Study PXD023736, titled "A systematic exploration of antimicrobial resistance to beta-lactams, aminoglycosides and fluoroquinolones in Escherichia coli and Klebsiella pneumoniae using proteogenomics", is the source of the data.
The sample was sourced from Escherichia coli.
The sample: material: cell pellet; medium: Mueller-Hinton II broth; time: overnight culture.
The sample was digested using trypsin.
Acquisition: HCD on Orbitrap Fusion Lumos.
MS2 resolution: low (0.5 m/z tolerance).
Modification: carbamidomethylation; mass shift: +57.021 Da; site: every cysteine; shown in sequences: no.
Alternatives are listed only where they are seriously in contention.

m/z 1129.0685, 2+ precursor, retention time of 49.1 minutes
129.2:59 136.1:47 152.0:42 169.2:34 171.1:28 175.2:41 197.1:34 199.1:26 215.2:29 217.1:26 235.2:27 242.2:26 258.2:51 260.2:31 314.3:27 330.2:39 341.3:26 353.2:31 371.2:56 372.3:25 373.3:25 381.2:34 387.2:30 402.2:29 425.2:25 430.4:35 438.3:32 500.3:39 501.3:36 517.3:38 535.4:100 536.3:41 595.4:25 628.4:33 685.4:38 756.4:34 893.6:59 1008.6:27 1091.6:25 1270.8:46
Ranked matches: {"EIQETTWVFDDHAAIVVQR": "99%"}
Modified residues: none | Elemental formula: C101H153N27O32 | Share of listed intensity explained: 29% | Bonds covered: 8 of 18 | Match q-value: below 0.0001 | From protein: Chaperone modulatory protein CbpM (cbpM, P63265) | Protein's organism: Escherichia coli | Order not shown by the fragments: E1-Q3, T5-V8, F9-D10, A13-V16, V17-Q18
Matched peaks:
175.2	y(1)
402.2	y(3)
756.4	y(7)
893.6	y(8)
1008.6	y(9)
1270.8	y(11)
371.2	b(3)
500.3	b(4)
353.2	b(3)-H2O
215.2	a(2)
685.4	y(6) or y(12)²⁺